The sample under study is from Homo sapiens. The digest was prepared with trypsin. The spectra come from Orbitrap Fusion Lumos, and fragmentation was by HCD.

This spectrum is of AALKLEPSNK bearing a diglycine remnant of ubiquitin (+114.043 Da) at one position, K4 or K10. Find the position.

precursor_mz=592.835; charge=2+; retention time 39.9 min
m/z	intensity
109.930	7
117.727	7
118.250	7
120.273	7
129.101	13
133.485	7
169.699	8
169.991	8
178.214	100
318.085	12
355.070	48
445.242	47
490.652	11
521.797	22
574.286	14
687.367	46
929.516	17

The modification resides on K4; written in full, AALK(+114.04)LEPSNK. There is a fit between y4 at 445.242, y5 at 574.286 and y6 at 687.367 and K4, and none between y4 at 445.242, y5 at 574.286 and y6 at 687.367 and K10.

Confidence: very high, 99%
Fragment assignments: y1-H2O = 129.101 | y4 = 445.242 | y8^2+ = 521.797 | y5 = 574.286 | y6 = 687.367 | y7 = 929.516